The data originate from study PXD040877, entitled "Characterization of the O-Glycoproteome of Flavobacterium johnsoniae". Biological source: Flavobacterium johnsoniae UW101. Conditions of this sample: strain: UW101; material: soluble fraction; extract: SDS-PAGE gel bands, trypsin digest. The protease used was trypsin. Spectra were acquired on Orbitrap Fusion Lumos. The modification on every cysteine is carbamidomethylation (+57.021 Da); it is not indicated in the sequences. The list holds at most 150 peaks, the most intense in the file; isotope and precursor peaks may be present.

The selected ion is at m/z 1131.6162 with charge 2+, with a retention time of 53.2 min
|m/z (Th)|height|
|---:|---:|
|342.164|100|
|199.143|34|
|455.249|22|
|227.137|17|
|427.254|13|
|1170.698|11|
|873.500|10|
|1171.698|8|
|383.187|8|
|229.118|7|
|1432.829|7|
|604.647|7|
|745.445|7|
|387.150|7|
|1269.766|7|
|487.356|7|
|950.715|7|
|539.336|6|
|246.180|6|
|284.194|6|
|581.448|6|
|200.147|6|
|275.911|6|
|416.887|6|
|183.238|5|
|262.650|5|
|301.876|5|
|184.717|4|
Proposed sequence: (+26)-SIDIFNNYVALLQEELKVK [probable]
Modifications: an acetaldehyde adduct on the N-terminus | Cleavages seen: 10 of 18 | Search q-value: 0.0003 | Source protein: Peptidyl-prolyl cis-trans isomerase (Fjoh_3911, A5FCZ3) | Protein positions: 64-82 | Organism: Flavobacterium johnsoniae | Measured neutral mass: 2261.218 Da
What each peak is: 246.180 = y2; 487.356 = y4; 745.445 = y6; 873.500 = y7; 1170.698 = y10; 1269.766 = y11; 1432.829 = y12; 227.137 = b2; 342.164 = b3; 455.249 = b4; 199.143 = a2; 427.254 = a4; 229.118 = int(ID); 284.194 = int(VAL); 387.150 = int(QEE); 200.147 = a2 isotope; 1171.698 = y10 isotope